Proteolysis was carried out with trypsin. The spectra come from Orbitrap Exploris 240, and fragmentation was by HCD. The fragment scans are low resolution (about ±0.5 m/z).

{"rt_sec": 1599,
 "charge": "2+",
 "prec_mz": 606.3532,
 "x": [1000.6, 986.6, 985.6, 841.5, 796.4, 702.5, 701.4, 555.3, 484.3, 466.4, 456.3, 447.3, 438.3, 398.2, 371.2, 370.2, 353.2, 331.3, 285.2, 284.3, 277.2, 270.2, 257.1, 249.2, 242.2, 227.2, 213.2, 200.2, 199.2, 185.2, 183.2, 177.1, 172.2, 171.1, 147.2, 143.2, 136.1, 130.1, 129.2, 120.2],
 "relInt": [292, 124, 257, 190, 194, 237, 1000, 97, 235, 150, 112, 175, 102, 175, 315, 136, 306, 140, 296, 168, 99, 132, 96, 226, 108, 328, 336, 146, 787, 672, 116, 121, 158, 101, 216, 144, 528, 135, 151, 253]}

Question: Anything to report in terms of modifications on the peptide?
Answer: Negative.

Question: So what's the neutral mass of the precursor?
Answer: It comes to 1210.692 Da, via (m/z − 1.00728) × 2.

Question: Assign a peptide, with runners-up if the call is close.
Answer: LIGNIPGSEIAK (prob. 0.99)

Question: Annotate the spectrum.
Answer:
y7: 701.4
a2: 199.2
b2: 227.2
y10: 985.6
y7 iso1: 702.5
y1: 147.2
b4: 398.2
b3: 284.3
y1-H2O: 129.2
y3: 331.3
y10 iso1: 986.6

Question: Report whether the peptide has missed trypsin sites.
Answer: The peptide contains none.